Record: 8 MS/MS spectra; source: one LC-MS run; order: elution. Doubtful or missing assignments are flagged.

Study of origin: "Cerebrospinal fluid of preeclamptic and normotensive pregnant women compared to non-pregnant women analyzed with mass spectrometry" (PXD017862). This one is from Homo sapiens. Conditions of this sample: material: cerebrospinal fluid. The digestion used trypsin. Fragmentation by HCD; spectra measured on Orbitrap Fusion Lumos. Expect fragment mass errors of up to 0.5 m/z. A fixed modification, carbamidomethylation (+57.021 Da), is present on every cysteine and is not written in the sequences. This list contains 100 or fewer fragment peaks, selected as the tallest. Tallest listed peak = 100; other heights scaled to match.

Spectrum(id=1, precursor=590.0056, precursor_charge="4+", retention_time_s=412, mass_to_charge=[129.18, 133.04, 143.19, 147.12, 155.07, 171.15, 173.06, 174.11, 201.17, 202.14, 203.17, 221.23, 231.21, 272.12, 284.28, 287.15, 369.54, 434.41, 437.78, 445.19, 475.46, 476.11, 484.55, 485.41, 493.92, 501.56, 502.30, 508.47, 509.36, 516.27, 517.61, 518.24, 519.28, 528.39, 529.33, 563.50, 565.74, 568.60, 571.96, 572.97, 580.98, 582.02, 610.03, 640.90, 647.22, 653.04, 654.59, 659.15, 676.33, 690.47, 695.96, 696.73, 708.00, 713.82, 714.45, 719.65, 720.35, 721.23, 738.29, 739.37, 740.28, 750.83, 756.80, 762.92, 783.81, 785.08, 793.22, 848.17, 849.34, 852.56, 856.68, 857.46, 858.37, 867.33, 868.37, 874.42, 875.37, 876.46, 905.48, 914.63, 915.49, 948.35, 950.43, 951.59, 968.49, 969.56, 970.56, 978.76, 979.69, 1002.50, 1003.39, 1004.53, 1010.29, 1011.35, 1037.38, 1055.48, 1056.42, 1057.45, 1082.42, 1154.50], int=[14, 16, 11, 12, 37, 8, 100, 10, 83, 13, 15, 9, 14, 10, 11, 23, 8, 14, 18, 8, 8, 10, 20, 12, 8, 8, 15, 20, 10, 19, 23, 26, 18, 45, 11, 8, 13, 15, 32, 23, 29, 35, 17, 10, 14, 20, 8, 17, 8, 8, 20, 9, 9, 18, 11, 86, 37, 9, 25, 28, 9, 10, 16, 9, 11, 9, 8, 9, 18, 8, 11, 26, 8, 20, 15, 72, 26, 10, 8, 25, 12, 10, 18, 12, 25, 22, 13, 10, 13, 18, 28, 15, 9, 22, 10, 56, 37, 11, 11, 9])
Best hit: AEAEEN[Deamidated]EKETAVSTEDDSHHK
P(correct): 80%
What each peak is: y1-H2O (129.18), y1 (147.12), a2 (173.06), b2 (201.17), b3 (272.12), y2 (284.28), y4 (508.47), b9 2+ (516.27), y9 2+ (528.39), y15 3+ (571.96), y19 3+ or y13-H2O 2+ (719.65), y6 (738.29), y7 (867.33), y16 2+ (914.63), y8 (968.49), b19 2+ or y9-H2O (1037.38), y9 (1055.48), y9 iso1 (1056.42), y10 (1154.50)

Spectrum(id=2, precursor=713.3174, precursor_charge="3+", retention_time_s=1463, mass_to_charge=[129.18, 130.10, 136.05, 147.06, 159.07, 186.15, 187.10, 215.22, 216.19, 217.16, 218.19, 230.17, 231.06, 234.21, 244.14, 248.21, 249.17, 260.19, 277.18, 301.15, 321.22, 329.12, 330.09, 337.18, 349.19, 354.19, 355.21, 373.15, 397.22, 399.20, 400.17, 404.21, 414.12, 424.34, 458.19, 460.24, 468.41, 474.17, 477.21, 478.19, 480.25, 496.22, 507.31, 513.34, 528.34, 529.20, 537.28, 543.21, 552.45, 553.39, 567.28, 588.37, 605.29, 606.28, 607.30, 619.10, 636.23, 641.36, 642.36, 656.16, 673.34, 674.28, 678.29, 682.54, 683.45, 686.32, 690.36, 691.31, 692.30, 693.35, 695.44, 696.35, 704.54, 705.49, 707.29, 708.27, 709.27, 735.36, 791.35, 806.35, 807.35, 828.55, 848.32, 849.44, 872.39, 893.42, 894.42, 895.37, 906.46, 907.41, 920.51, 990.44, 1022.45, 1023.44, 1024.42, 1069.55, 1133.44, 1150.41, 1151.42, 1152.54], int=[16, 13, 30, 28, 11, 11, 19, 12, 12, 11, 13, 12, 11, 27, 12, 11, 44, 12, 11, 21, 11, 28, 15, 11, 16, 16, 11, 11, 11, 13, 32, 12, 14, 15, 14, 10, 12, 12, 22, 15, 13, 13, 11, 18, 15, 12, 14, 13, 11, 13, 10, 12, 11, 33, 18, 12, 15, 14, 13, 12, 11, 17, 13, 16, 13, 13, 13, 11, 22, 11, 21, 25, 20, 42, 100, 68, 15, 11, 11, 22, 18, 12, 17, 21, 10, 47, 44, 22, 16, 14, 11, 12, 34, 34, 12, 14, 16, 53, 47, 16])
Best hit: VDNALQSGNSQ[Deamidated]ESVTEQ[Deamidated]DSK
P(correct): 35%
Other possibilities: VDNALQ[Deamidated]SGNSQESVTEQ[Deamidated]DSK, 20%; VDNALQSGN[Deamidated]SQESVTEQ[Deamidated]DSK, 15%; VDNALQ[Deamidated]SGN[Deamidated]SQESVTEQDSK, 10%
What each peak is, assuming the first: y1 (147.06), a2 (187.10), y2 (234.21), a3 (301.15), b3 (329.12), y3 (349.19), b4 (400.17), y4-H2O (460.24), y4 (478.19), b5-NH3 (496.22), b5 (513.34), b6 (641.36), y6 (708.27), y6 iso1 (709.27), y7 (807.35), y8 (894.42), y9 (1023.44), y9 iso1 (1024.42)

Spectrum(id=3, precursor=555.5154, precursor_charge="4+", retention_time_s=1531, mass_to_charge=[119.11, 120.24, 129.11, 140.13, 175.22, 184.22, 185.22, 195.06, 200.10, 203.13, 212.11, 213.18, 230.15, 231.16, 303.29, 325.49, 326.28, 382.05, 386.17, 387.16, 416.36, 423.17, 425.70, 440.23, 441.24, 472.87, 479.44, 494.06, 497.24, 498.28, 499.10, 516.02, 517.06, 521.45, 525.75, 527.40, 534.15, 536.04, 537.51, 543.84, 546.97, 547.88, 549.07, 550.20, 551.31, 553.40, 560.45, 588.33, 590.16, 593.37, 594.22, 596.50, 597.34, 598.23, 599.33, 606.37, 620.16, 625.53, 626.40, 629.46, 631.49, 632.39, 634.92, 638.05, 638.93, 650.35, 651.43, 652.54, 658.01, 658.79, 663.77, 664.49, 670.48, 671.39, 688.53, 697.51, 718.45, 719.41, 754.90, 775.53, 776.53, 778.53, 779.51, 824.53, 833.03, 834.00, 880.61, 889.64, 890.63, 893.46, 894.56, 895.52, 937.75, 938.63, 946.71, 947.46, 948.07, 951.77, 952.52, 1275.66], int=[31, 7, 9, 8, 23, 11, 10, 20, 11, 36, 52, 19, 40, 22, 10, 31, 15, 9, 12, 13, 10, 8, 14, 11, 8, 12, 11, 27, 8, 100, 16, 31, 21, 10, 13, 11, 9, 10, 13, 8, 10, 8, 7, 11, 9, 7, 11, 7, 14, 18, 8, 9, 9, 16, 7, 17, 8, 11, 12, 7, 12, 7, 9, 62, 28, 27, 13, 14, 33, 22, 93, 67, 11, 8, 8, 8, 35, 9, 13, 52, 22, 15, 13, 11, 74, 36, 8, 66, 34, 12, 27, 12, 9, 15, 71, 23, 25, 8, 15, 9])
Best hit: TQPNLDNCPFHDQ[Deamidated]PHLKR selected as M+1
P(correct): 65%
Other possibilities: TQPNLDN[Deamidated]CPFHDQ[Deamidated]PHLKR, 10%; TQPNLDN[Deamidated]CPFHDQPHLKR selected as M+1, 5%
What each peak is, assuming the first: y1 (175.22), b2-H2O (212.11), b2 (230.15), y2 (303.29), y3 (416.36), b4-H2O (423.17), y11 3+ (479.44), y4 (553.40), y9 2+ (590.16), y10-H2O 2+ (629.46), y5 (650.35), y5 iso1 (651.43), y16 3+ (663.77), y11 2+ (718.45), y12 2+ (775.53), y13 2+ (833.03), y14 2+ (889.64), y7 (894.56), y7 iso1 (895.52), y15 2+ (946.71), y10 (1275.66)

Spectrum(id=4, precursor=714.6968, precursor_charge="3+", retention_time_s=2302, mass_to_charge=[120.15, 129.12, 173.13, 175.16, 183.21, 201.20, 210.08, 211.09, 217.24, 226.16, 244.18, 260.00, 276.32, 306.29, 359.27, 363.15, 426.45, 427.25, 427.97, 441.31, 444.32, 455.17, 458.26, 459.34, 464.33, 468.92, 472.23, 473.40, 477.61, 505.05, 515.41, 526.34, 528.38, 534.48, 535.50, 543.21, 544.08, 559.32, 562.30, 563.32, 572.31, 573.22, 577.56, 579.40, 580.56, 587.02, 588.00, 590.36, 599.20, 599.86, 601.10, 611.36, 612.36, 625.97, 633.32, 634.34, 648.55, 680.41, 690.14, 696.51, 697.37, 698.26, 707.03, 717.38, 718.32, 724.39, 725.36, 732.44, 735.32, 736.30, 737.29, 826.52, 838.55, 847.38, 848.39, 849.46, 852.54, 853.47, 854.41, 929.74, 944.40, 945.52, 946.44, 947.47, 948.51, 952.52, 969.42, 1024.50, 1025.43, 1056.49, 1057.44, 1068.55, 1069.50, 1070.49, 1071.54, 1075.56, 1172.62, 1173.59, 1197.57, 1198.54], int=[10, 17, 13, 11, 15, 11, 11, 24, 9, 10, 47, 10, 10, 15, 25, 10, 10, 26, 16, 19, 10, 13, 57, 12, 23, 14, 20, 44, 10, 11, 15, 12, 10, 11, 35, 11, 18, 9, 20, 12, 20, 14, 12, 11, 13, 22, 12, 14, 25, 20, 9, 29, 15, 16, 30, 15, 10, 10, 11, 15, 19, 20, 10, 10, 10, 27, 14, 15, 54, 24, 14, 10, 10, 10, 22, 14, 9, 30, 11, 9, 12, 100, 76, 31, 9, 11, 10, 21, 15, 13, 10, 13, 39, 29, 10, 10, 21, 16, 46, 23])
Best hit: RGHLFLQ[Deamidated]TDQPIYNPGQ[Deamidated]R
P(correct): 75%
Other possibilities: RGHLFLQTDQ[Deamidated]PIYNPGQ[Deamidated]R, 15%
What each peak is, assuming the first: F immonium (120.15), a1 (129.12), y1 (175.16), b5 2+ (306.29), b7 2+ (427.25), y4 (458.26), y4 iso1 (459.34), b4 (464.33), y8 2+ (473.40), b9 2+ (535.50), y5 (572.31), b10 2+ (599.20), b5 (611.36), b5 iso1 (612.36), b6 (724.39), b6 iso1 (725.36), y6 (735.32), y6 iso1 (736.30), y7 (848.39), y7 iso1 (849.46), b7 (853.47), b7 iso1 (854.41), y8 (945.52), y8 iso1 (946.44), b9 (1069.50), b9 iso1 (1070.49), b10 (1197.57), b10 iso1 (1198.54)

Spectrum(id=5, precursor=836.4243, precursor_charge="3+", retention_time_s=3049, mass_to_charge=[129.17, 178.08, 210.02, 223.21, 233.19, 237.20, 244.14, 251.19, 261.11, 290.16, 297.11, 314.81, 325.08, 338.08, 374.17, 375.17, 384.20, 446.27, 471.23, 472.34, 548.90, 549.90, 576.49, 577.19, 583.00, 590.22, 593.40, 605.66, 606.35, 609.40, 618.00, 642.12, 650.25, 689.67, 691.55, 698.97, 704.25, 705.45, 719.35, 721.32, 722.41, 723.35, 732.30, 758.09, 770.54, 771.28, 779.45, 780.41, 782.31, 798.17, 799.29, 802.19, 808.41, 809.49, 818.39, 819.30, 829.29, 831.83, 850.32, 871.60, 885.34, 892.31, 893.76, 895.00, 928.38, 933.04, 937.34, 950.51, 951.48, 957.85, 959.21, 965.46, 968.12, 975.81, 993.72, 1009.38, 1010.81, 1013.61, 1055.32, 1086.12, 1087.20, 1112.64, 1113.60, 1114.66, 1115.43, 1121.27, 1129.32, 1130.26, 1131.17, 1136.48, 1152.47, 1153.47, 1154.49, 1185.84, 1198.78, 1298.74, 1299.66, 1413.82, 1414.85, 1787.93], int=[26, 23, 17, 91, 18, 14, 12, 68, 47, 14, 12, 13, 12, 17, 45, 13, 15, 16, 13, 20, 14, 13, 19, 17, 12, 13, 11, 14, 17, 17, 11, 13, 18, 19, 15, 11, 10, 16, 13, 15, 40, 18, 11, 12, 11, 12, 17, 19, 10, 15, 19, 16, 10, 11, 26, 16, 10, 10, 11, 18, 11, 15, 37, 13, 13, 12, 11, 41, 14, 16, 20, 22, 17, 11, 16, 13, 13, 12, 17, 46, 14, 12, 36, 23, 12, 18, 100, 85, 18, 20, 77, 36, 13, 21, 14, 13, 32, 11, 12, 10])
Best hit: HISPSAKPFEN[Deamidated]GQYLDIYGITR
P(correct): 90%
Other possibilities: HISPSAKPFENGQ[Deamidated]YLDIYGITR, 10%
Calculated mass: 2506.2492 Da
What each peak is, assuming the first: a2 (223.21), b2-H2O (233.19), b2 (251.19), b6 2+ (297.11), b3 (338.08), y4 (446.27), b6 (593.40), y5 (609.40), b7 (721.32), y6 (722.41), y6 iso1 (723.35), b14-H2O 2+ (770.54), b14 2+ (779.45), b8 (818.39), b8 iso1 (819.30), b16 2+ or y15 2+ (893.76), y8 (950.51), y8 iso1 (951.48), y16 2+ (957.85), b9 (965.46), y17 2+ (993.72), y9 (1113.60), y9 iso1 (1114.66), y20 2+ (1129.32), y21 2+ (1185.84), y11 (1298.74), y12 (1413.82), y12 iso1 (1414.85)

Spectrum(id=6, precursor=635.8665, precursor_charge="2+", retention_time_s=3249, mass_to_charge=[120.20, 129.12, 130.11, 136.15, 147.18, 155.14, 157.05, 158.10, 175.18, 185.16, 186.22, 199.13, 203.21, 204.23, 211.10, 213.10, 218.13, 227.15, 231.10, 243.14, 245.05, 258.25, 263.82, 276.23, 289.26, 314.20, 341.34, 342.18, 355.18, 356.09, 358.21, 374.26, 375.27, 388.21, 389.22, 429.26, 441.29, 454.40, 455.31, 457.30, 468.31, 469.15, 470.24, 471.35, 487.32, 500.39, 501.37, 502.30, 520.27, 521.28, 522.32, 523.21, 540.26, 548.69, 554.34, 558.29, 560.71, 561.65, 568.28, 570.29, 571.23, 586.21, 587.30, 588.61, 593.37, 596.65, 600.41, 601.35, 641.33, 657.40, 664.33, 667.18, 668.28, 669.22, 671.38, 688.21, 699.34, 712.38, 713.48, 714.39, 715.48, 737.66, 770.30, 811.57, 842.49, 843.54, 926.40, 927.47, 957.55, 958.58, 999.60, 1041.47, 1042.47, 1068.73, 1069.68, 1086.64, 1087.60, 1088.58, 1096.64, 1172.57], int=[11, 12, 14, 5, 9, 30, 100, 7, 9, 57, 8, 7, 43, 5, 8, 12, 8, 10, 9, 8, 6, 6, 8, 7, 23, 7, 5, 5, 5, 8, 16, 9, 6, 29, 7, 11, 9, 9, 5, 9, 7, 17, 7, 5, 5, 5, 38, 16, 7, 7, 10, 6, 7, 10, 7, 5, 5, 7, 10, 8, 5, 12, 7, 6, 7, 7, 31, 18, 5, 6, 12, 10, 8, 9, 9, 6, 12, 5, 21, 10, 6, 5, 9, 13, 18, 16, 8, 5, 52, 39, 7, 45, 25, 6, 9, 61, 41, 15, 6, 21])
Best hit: ALQ[Deamidated]DQ[Deamidated]LVLVAAK
P(correct): 99%
Calculated mass: 1269.7180 Da
What each peak is: y1-H2O (129.12), y1-NH3 (130.11), y1 (147.18), a2 (157.05), b2 (185.16), y2 (218.13), y3 (289.26), b3 (314.20), y4 (388.21), y4 iso1 (389.22), b4 (429.26), y5 (501.37), y5 iso1 (502.30), b5-H2O (540.26), b5 (558.29), y6 (600.41), b6 (671.38), y7 (713.48), y7 iso1 (714.39), b7 (770.30), y8 (842.49), y9 (957.55), y9 iso1 (958.58), y10 (1086.64), y10 iso1 (1087.60), a11 (1096.64)

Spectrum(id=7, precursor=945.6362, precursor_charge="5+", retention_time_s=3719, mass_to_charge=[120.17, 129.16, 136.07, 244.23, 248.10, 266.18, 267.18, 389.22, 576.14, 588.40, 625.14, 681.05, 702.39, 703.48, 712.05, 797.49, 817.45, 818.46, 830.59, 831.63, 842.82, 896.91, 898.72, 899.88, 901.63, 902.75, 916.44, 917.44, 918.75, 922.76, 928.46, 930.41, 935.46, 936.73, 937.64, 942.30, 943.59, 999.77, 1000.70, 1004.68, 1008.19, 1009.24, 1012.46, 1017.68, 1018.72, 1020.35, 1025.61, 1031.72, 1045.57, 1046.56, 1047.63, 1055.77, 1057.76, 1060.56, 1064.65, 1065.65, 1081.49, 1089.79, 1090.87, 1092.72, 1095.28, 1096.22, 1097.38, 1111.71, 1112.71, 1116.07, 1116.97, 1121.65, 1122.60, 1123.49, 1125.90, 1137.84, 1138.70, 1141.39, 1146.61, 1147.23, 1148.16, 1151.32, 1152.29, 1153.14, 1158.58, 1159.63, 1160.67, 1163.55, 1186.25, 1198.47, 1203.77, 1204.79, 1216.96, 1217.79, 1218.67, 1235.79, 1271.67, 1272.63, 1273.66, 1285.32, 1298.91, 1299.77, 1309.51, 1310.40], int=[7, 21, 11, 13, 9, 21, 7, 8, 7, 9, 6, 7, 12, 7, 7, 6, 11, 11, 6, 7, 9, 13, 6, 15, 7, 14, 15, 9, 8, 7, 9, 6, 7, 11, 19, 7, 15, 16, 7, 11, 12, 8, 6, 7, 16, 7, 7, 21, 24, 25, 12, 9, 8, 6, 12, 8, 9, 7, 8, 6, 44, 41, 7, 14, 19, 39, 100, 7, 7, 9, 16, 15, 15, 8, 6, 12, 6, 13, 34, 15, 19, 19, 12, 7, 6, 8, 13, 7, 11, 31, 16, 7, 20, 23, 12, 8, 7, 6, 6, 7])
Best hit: TNTFRPTMPEEVTRPNYPGIMYLQ[Deamidated]SDFDLGCTCDDKVEPK selected as M+1
P(correct): 40%
Other possibilities: TN[Deamidated]TFRPTMPEEVTRPNYPGIMYLQSDFDLGCTCDDKVEPK selected as M+1, 15%; TNTFRPTMPEEVTRPN[Deamidated]YPGIMYLQ[Deamidated]SDFDLGCTCDDKVEPK, 5%
What each peak is, assuming the first: F immonium (120.17), y1-H2O (129.16), Y immonium (136.07), y2 (244.23), b10 2+ (588.40), b12 2+ (702.39), b7 (818.46), y7 (830.59), y15 2+ (899.88), b16 2+ (936.73), y16 2+ (943.59), b9 (1046.56), b9 iso1 (1047.63), y18 2+ (1064.65), b19 2+ (1095.28), b10-NH3 or b30 3+ (1158.58), b21 2+ (1216.96)

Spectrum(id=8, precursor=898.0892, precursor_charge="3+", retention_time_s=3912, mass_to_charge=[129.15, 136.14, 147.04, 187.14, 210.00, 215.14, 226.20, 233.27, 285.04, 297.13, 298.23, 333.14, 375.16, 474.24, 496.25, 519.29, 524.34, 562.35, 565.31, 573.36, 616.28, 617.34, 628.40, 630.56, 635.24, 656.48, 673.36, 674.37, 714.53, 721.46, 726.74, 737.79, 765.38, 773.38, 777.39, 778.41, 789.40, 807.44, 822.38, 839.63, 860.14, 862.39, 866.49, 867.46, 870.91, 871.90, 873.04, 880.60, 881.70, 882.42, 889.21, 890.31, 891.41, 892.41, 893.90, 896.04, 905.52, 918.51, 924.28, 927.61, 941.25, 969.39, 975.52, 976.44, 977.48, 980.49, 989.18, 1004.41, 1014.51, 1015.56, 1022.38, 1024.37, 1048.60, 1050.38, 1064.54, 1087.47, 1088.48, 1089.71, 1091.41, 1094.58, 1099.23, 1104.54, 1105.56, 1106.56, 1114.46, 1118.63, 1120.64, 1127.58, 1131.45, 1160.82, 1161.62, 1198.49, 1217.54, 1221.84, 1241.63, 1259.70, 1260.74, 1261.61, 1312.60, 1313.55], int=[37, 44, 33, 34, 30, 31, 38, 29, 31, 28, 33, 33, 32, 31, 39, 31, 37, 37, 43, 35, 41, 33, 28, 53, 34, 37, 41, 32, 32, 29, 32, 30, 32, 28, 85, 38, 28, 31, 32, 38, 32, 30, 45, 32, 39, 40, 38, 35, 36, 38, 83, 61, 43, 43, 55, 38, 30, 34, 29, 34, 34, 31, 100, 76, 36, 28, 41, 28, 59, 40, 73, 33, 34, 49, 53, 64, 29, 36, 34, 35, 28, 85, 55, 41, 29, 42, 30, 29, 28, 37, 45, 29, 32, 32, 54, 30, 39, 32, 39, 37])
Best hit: TGCSLMGASVDSTLAFNTYVHFQ[Deamidated]GK
P(correct): 85%
Calculated mass: 2691.2309 Da
What each peak is: Y immonium (136.14), y1 (147.04), y3 (333.14), b5 (519.29), y14 2+ (807.44), y8 (980.49), b19 2+ (989.18), y19 2+ (1022.38), y20 2+ (1087.47), y9 (1094.58), y10 (1241.63), y11 (1312.60), y11 iso1 (1313.55)